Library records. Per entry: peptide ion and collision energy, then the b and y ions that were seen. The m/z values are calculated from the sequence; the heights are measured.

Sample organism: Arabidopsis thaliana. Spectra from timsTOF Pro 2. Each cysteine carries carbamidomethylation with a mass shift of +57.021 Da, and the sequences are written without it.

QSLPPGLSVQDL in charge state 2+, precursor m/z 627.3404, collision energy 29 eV
329.182 415 b3
375.187 633 y3
426.235 880 b4
580.309 969 b6
693.393 564 b7
780.425 860 b8
828.446 653 y8
925.499 999 y9
1007.552 989 b10

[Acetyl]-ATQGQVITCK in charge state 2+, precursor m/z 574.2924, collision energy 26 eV
307.143 450 y2
400.183 872 b4
408.191 830 y3
521.275 718 y4
528.241 549 b5
620.344 654 y5
627.310 478 b6
740.394 520 b7
748.402 999 y6
805.424 929 y7
933.482 436 y8

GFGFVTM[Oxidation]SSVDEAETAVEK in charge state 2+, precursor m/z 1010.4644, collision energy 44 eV
375.224 264 y3
409.187 999 b4
508.255 494 b5
547.309 225 y5
676.351 415 y6
747.388 370 y7
756.339 466 b7
930.403 51 b9
991.458 314 y9
1177.558 326 y11
1264.590 264 y12
1411.626 404 y13
1512.673 56 y14
1645.705 286 b16

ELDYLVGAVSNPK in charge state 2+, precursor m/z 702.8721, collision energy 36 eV
358.161 302 b3
358.208 731 y3
445.241 678 y4
521.224 789 b4
544.309 673 y5
615.346 994 y6
634.308 478 b5
672.367 897 y7
733.377 517 b6
771.436 439 y8
861.435 249 b8
884.520 999 y9

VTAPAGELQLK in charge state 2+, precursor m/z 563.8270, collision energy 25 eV
687.404 668 y6
855.493 999 y8
926.531 779 y9
980.541 375 b10
1027.578 646 y10

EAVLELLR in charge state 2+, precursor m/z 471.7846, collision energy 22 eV
300.155 870 b3
401.287 607 y3
530.330 999 y4
643.414 650 y5
742.482 61 y6
813.519 55 y7

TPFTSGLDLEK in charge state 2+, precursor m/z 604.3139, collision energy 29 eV
389.239 814 y3
504.266 999 y4
674.372 934 y6
819.388 435 b8
862.452 860 y8
1009.520 185 y9
1106.573 518 y10

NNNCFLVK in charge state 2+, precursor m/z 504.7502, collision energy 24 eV
246.181 999 y2
506.334 742 y4
666.364 649 y5
780.407 421 y6
894.450 407 y7

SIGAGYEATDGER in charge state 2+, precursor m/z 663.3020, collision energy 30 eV
258.145 691 b3
329.182 470 b4
361.183 346 y3
476.210 189 y4
577.258 783 y5
648.295 680 y6
678.309 605 b7
777.337 572 y7
850.394 227 b9
940.401 513 y8
997.422 642 y9
1068.459 216 y10
1125.481 999 y11

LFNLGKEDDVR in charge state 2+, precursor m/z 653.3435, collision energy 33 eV
274.187 771 y2
375.203 999 b3
488.287 660 b4
504.241 765 y4
633.284 506 y5
818.400 382 y7
917.473 55 b8
931.484 419 y8
1032.500 364 b9
1045.527 487 y9

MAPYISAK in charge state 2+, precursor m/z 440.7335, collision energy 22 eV
305.182 215 y3
418.266 286 y4
581.329 262 y5
678.382 999 y6
749.419 280 y7